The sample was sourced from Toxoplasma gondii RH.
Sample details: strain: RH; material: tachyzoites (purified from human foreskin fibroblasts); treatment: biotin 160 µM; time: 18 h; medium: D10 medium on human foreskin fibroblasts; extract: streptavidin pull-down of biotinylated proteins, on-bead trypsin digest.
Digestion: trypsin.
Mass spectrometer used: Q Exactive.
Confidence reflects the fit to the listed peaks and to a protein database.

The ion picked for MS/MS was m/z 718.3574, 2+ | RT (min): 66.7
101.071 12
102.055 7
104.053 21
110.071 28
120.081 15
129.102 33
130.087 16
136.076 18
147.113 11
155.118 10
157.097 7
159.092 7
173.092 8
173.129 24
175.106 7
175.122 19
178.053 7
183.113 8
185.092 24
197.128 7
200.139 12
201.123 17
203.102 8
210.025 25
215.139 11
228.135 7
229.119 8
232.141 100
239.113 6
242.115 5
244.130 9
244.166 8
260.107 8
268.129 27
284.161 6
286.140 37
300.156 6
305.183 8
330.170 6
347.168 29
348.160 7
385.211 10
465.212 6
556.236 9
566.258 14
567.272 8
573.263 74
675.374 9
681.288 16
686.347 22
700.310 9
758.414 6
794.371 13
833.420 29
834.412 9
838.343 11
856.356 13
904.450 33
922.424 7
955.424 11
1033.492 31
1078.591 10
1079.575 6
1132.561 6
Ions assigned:
- y1 +R, 175.122
- y2 +G, 232.141
- y3 +N(+0.98), 347.168
- y5 +PE, 573.263
- y6 +I, 686.347
- y7 +F, 833.420
- y8 +A, 904.450
- y9 +E, 1033.492
- y10 +V, 1132.561
- b2 +TT, 203.102
- y5-NH3, 556.236
- b2-H2O, 185.092
- b3-H2O, 286.140
- b4-H2O, 385.211
- a2, 175.106
- internal TV-CO, 173.129
- internal TV-H2O, 183.113
- internal TV, 201.123
- internal VE, 229.119
- internal VEA, 300.156
- imm(E), 102.055
- imm(F), 120.081
Proposed peptide: TTTVEAFIPEN(+0.98)GR
Confidence: high
Molecular formula: C62H98N16O23; Theoretical neutral mass: 1434.6991 Da; Cleavages seen: 10 of 12; Neutral mass: 1434.700 Da; Order not shown by the fragments: P9-E10